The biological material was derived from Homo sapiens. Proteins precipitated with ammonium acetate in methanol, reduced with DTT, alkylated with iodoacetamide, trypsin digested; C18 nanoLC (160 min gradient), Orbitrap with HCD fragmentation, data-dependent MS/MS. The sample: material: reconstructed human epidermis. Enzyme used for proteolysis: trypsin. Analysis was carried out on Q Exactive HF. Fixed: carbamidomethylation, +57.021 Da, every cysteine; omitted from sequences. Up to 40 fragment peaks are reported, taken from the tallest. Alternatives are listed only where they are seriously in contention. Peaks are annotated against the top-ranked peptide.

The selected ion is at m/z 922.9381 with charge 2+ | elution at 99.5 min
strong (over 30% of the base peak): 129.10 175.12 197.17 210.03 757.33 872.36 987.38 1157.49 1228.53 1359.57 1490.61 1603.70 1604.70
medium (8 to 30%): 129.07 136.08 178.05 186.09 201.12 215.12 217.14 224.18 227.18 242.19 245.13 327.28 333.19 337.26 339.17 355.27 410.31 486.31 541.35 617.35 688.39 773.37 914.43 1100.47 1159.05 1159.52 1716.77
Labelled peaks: 175.12 = y1 +R; 333.19 = y3 +SA; 757.33 = y6 +CYT; 872.36 = y7 +D; 987.38 = y8 +D; 1100.47 = y9 +I; 1157.49 = y10 +G; 1228.53 = y11 +A; 1359.57 = y12 +M; 1490.61 = y13 +M; 1603.70 = y14 +L; 1716.77 = y15 +L; 242.19 = b2 +KL; 355.27 = b3 +L; 486.31 = b4 +M; 617.35 = b5 +M; 688.39 = b6 +A; 224.18 = b2-H2O; 337.26 = b3-H2O; 327.28 = a3; 914.43 = parent-NH3(2+); 129.07 = internal AG; 217.14 = internal LM-CO; 227.18 = internal LL; 245.13 = internal LM; 136.08 = Imm-Y; 1604.70 = y14 M+1
Proposed sequence: KLLMMAGIDDCYTSAR - 99%
Chemical formula: C77H129N21O25S3; Calculated mass: 1843.8631 Da; Mass error: -0.8 ppm; Matched intensity: 70%; Cleavages seen: 12 of 15; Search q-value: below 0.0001; Species: Homo sapiens; Precursor neutral mass: 1843.862 Da; Residues the ladder does not order: C11-T13, S14-A15